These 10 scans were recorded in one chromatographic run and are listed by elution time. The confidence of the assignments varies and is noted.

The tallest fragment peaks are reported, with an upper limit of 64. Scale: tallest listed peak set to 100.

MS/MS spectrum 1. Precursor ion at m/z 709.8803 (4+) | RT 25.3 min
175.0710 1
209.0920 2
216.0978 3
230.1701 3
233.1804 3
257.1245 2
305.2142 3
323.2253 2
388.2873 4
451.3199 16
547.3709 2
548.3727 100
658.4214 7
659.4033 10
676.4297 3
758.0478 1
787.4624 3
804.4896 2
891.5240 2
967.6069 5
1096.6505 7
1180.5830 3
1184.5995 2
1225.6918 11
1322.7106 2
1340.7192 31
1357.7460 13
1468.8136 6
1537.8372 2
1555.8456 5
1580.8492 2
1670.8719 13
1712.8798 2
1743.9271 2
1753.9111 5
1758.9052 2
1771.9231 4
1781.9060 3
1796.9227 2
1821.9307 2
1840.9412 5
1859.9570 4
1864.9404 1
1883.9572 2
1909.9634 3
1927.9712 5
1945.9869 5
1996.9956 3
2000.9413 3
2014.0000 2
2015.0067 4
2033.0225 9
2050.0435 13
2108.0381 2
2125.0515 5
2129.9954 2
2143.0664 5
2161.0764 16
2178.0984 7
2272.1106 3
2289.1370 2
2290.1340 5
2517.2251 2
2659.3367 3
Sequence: TEK(tmtpro)EEDK(tmtpro)SDTSSSQQPK(tmtpro)
Probability correct: 99%
Interpreted peaks:
m/z 548.3727: y2
m/z 451.3199: y1
m/z 2161.0764: b14
m/z 1670.8719: b9
m/z 659.4033: y3-17
m/z 2033.0225: b13
m/z 658.4214: y3-18
m/z 1468.8136: b7
m/z 2143.0664: b14-18
m/z 1927.9712: b12-18
m/z 1753.9111: b10-18
m/z 1945.9869: b12
m/z 1555.8456: b8
m/z 1840.9412: b11-18
m/z 2015.0067: b13-18
m/z 1771.9231: b10
m/z 787.4624: y4-17
m/z 676.4297: y3
m/z 305.2142: tag ion
m/z 216.0978: SQ internal
m/z 2272.1106: b15-17
m/z 1537.8372: b8-18
m/z 1184.5995: b16-18^2
m/z 1743.9271: a10
m/z 804.4896: y4
m/z 2289.1370: b15
m/z 891.5240: y5
m/z 257.1245: QQ internal
m/z 175.0710: SS internal

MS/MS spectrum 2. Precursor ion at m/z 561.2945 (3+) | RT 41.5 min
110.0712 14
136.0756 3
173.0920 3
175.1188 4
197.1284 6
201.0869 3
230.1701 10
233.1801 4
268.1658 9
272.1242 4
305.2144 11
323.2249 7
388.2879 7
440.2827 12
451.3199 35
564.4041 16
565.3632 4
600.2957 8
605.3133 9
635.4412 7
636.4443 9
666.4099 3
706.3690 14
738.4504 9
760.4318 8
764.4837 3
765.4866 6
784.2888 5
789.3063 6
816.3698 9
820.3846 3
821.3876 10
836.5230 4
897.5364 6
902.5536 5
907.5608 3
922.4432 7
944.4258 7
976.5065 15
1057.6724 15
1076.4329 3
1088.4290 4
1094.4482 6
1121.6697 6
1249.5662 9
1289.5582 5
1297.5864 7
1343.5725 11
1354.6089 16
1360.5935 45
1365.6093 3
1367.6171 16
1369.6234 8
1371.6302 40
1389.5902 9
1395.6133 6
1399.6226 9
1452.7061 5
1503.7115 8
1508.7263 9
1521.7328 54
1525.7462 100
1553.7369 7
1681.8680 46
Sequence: no reliable match

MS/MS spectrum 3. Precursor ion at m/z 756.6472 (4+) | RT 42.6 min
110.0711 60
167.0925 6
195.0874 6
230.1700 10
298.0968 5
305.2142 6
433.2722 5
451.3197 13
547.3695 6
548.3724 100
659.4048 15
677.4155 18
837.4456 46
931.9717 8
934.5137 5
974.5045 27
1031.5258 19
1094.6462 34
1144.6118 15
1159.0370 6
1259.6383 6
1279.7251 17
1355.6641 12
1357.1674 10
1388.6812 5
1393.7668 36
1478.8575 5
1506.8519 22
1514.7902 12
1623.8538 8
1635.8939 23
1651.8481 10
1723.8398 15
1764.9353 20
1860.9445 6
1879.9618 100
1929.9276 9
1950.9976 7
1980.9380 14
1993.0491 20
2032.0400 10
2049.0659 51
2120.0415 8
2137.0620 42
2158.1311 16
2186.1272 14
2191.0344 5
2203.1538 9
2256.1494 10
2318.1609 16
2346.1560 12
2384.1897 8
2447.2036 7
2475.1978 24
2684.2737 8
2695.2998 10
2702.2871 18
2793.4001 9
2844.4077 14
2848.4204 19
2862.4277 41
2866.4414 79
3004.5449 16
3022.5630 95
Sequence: (tmtpro)-QK(tmtpro)NN(deam)GQNLEEDLGHC(cam)EPK(tmtpro)
Probability correct: 90%
Also possible: (tmtpro)-QK(tmtpro)N(deam)NGQNLEEDLGHC(cam)EPK(tmtpro) (confidence 10%)
Positional isomers that this scan does not fully resolve.
Interpreted peaks for the first candidate:
m/z 548.3724: y2
m/z 1879.9618: b11
m/z 110.0711: immonium H
m/z 837.4456: y4
m/z 1393.7668: b7
m/z 1094.6462: b4
m/z 974.5045: y5
m/z 1635.8939: b9
m/z 1506.8519: b8
m/z 1764.9353: b10
m/z 1993.0491: b12
m/z 1031.5258: y6
m/z 677.4155: y3
m/z 1279.7251: b6
m/z 659.4048: y3-18
m/z 1144.6118: y7
m/z 451.3197: y1
m/z 1929.9276: y14
m/z 931.9717: b11-17^2
m/z 305.2142: tag ion
m/z 195.0874: GH internal
m/z 1259.6383: y8
m/z 167.0925: GH-28 internal
m/z 1478.8575: a8
m/z 1388.6812: y9
m/z 298.0968: HC(cam) internal
m/z 433.2722: b1

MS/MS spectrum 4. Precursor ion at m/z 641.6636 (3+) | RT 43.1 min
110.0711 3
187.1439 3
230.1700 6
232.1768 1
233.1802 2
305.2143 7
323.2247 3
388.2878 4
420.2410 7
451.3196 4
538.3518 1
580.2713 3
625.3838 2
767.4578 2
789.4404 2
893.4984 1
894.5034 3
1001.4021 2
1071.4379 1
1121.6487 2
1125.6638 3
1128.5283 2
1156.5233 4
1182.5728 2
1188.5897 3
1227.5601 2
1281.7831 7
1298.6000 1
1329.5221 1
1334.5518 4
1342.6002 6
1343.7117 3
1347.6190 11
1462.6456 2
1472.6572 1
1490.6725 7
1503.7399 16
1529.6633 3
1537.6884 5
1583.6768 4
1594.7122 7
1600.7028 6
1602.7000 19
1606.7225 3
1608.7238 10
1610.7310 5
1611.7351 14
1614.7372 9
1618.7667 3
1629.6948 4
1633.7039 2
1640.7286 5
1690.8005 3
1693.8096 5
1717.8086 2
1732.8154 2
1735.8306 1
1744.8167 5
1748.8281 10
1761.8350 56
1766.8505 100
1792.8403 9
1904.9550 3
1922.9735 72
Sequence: (tmtpro)-DC(cam)PLNTEAASSK(tmtpro), carrying a sodium ion in place of a proton (+21.982 Da) at an undetermined site
Probability correct: 40%
Also possible: anything else (confidence 60%)
Interpreted peaks:
m/z 1922.9735: precursor
m/z 1503.7399: y11
m/z 420.2410: b1
m/z 305.2143: tag ion
m/z 451.3196: y1
m/z 1156.5233: b7
m/z 1343.7117: y10
m/z 580.2713: b2
m/z 767.4578: y5
m/z 1128.5283: a7
m/z 1227.5601: b8
m/z 625.3838: y3
m/z 1298.6000: b9
m/z 538.3518: y2
m/z 1472.6572: b11

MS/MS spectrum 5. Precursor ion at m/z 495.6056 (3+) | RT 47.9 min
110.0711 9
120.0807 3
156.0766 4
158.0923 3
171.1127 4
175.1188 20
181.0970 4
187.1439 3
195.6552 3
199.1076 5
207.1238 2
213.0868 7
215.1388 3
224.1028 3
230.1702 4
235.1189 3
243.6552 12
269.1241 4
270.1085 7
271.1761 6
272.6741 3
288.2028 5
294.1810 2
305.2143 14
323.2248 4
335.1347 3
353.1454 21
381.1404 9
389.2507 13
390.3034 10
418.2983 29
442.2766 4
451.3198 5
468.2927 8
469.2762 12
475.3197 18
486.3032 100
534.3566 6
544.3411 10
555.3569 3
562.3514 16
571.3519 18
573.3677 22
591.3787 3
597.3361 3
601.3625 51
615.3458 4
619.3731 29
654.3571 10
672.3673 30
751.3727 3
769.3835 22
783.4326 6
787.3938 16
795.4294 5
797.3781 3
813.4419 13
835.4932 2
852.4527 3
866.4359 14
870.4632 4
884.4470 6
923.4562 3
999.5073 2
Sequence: (tmtpro)-LGSGPD(-h2o)GEPTIR
Probability correct: 85%
Also possible: anything else (confidence 15%)
Interpreted peaks:
m/z 486.3032: y4
m/z 601.3625: b4-18
m/z 672.3673: y6
m/z 418.2983: b1
m/z 619.3731: b4
m/z 769.3835: y7
m/z 175.1188: y1
m/z 475.3197: b2
m/z 562.3514: b3
m/z 866.4359: y8
m/z 305.2143: tag ion
m/z 389.2507: y3
m/z 813.4419: b6
m/z 469.2762: y4-17
m/z 243.6552: y4^2
m/z 544.3411: b3-18
m/z 654.3571: y6-18
m/z 390.3034: a1
m/z 381.1404: PD(-h2o)GE internal
m/z 468.2927: y4-18
m/z 534.3566: a3
m/z 271.1761: y2-17
m/z 288.2028: y2
m/z 199.1076: PT internal
m/z 795.4294: b6-18
m/z 870.4632: b7
m/z 615.3458: y5
m/z 181.0970: PT-18 internal
m/z 171.1127: PT-28 internal
m/z 597.3361: y5-18
m/z 591.3787: a4
m/z 751.3727: y7-18
m/z 852.4527: b7-18
m/z 158.0923: y1-17
m/z 923.4562: y9
m/z 187.1439: TI-28 internal
m/z 215.1388: TI internal
m/z 999.5073: b8

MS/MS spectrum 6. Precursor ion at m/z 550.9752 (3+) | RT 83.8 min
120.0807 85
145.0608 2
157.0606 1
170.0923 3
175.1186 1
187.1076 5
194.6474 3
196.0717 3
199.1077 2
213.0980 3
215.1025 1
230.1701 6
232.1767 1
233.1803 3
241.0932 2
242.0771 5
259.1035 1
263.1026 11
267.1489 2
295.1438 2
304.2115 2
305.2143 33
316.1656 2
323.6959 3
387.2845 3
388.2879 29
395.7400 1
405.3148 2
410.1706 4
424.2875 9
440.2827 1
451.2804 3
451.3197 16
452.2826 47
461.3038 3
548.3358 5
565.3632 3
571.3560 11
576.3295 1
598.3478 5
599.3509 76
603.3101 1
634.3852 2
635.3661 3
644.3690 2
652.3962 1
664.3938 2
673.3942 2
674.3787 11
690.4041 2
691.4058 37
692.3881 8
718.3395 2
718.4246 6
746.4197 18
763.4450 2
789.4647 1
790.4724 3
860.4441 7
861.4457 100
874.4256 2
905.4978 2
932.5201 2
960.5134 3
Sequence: (tmtpro)-FFFDVGS(-h2o)NK(tmtpro)
Probability correct: 50%
Also possible: anything else (confidence 50%)
Interpreted peaks:
m/z 861.4457: b4
m/z 120.0807: immonium F
m/z 599.3509: b2
m/z 452.2826: b1
m/z 691.4058: y4
m/z 305.2143: tag ion
m/z 746.4197: b3
m/z 451.3197: y1
m/z 674.3787: y4-17
m/z 571.3560: a2
m/z 263.1026: FD internal
m/z 424.2875: a1
m/z 718.4246: a3
m/z 187.1076: DV-28 internal
m/z 548.3358: y2-17
m/z 410.1706: FFD internal
m/z 960.5134: b5
m/z 565.3632: y2
m/z 790.4724: y5
m/z 267.1489: FF-28 internal
m/z 241.0932: GS(-h2o)N internal
m/z 634.3852: y3
m/z 295.1438: FF internal
m/z 905.4978: y6
m/z 932.5201: a5
m/z 673.3942: y4-18
m/z 215.1025: DV internal
m/z 395.7400: y5^2

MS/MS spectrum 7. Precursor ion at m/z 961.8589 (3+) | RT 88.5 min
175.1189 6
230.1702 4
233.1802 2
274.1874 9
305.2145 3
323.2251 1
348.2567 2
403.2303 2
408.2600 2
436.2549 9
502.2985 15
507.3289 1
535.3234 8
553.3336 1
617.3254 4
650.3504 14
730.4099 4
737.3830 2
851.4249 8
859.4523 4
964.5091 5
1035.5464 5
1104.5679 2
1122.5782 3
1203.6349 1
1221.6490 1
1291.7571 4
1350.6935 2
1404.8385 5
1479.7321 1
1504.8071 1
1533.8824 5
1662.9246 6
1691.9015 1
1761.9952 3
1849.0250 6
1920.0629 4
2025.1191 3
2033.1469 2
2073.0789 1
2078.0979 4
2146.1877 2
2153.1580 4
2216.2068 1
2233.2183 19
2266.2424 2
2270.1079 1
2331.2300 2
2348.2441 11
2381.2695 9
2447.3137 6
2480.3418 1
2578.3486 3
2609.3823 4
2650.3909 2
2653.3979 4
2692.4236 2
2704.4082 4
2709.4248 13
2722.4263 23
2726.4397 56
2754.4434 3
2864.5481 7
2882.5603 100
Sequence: (tmtpro)-MVN(deam)SNLASVEELK(tmtpro)EIDVEVR
Probability correct: 99%
Interpreted peaks:
m/z 502.2985: y4
m/z 650.3504: b3
m/z 274.1874: y2
m/z 436.2549: b1
m/z 851.4249: b5
m/z 535.3234: b2
m/z 1849.0250: y13
m/z 175.1189: y1
m/z 1662.9246: y11
m/z 1533.8824: y10
m/z 1404.8385: y9
m/z 964.5091: b6
m/z 1035.5464: b7
m/z 1920.0629: y14
m/z 1291.7571: y8
m/z 730.4099: y6
m/z 859.4523: y7
m/z 617.3254: y5
m/z 2025.1191: b13
m/z 305.2145: tag ion
m/z 1761.9952: y12
m/z 1122.5782: b8
m/z 737.3830: b4
m/z 2692.4236: b19-17
m/z 2331.2300: y18-18
m/z 1104.5679: b8-18
m/z 408.2600: a1
m/z 1350.6935: b10
m/z 403.2303: y3
m/z 2033.1469: y15
m/z 1479.7321: b11
m/z 2216.2068: y17-18
m/z 1203.6349: b9-18
m/z 1221.6490: b9
m/z 507.3289: a2

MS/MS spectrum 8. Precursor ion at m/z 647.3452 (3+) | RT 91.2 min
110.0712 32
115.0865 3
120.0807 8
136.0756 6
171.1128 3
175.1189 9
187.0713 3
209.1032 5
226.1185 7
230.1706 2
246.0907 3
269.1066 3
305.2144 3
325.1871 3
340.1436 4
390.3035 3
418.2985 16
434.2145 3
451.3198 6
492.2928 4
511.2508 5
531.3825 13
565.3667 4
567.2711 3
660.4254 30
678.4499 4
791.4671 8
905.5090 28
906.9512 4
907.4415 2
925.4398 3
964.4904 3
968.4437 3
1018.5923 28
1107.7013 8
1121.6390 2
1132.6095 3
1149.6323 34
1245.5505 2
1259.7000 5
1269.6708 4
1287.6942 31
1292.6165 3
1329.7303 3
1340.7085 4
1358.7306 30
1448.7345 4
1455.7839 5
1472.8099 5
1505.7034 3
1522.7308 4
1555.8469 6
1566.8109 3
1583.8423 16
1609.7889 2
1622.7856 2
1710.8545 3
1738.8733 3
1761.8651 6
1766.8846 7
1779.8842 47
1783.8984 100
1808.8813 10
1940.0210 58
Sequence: (tmtpro)-LFIYNPTSGEFLGR plus a sodium ion in place of a proton (+21.982 Da), site not determined
Probability correct: 40%
Also possible: anything else (confidence 60%)
Interpreted peaks:
m/z 1940.0210: precursor
m/z 418.2985: b1
m/z 175.1189: y1
m/z 120.0807: immonium F
m/z 136.0756: immonium Y
m/z 1448.7345: b10
m/z 492.2928: y4
m/z 565.3667: b2
m/z 678.4499: b3
m/z 1522.7308: y13
m/z 305.2144: tag ion
m/z 968.4437: y9-17
m/z 390.3035: a1
m/z 1505.7034: y13-17
m/z 1245.5505: y11-17

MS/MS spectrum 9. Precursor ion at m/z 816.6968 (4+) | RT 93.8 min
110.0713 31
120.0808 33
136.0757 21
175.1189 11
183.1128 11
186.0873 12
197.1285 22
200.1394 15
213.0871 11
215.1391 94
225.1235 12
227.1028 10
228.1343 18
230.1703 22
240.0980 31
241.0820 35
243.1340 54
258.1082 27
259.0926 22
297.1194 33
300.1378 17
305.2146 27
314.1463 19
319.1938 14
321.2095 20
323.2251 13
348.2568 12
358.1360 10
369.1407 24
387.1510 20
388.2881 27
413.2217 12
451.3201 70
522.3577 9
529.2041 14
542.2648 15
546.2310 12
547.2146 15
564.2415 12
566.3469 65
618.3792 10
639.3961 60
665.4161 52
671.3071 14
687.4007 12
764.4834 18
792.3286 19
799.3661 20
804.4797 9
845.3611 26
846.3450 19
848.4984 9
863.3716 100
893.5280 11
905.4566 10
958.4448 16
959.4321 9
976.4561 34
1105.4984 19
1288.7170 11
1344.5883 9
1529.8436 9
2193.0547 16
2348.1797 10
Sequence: ELINNELSHFLEEIK(tmtpro)EQEVVDK(tmtpro)
Probability correct: 90%
Interpreted peaks:
m/z 215.1391: a2
m/z 451.3201: y1
m/z 566.3469: y2
m/z 243.1340: b2
m/z 665.4161: y3
m/z 120.0808: immonium F
m/z 110.0713: immonium H
m/z 305.2146: tag ion
m/z 369.1407: EQE-18 internal
m/z 387.1510: EQE internal
m/z 764.4834: y4
m/z 225.1235: b2-18
m/z 893.5280: y5
m/z 358.1360: NNE internal
m/z 804.4797: EEIK(tmtpro) internal

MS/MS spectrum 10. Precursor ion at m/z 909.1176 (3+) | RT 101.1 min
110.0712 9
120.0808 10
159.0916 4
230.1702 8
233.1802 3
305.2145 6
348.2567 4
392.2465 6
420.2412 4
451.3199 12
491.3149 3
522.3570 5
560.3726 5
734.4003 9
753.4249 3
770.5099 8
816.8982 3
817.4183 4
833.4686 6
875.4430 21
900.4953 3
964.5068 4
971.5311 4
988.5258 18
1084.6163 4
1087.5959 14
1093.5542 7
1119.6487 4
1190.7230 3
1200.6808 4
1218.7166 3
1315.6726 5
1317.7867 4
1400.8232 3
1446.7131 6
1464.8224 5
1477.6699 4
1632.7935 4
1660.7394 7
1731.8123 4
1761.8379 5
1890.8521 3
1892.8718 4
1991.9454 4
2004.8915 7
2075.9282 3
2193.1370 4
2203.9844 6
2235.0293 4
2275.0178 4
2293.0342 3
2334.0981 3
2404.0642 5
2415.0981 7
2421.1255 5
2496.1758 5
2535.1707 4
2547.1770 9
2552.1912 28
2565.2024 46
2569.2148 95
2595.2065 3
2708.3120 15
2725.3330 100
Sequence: not identified

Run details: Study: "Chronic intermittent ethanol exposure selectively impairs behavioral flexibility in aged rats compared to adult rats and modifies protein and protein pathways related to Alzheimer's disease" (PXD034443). Organism of origin: Rattus norvegicus. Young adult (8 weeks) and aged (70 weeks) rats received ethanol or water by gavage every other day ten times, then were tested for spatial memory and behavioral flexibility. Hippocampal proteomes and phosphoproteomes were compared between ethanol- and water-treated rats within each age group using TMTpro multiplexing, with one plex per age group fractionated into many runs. The sample: material: hippocampus; time: young adult (8 weeks old at start); tmt mix: ethanol gavage and water gavage rats; fraction: 19. Protease for the digest: trypsin. Instrument: Q Exactive HF.